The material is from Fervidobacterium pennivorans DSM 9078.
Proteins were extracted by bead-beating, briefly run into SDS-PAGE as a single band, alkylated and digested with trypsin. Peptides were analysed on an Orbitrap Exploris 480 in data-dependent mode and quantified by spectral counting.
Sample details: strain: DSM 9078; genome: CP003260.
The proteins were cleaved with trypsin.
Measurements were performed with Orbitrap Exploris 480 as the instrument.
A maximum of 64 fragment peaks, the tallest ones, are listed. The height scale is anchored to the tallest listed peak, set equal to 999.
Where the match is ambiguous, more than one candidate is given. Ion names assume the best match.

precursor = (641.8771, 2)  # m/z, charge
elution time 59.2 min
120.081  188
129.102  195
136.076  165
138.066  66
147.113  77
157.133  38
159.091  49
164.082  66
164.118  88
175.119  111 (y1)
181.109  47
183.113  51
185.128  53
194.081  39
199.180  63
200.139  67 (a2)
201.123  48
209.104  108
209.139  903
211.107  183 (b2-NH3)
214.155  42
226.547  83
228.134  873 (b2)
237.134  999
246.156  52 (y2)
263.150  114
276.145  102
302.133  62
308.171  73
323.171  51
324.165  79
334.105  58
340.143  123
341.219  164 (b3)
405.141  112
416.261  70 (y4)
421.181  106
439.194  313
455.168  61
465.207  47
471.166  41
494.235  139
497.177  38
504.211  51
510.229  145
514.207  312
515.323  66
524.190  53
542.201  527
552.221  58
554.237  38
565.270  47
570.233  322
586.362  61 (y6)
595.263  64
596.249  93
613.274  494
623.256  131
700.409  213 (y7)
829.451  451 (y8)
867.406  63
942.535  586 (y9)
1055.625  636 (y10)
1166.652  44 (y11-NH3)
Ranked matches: {"VQIIENAVAVAR": 0.99}
Modified residues: none
Molecular formula: C56H99N17O17
Mass error: -0.7 ppm
Matched intensity: 32%
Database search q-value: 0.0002
Precursor neutral mass: 1281.740 Da
Order not fixed by the main ion series: V1-Q2, A7-V8, A9-V10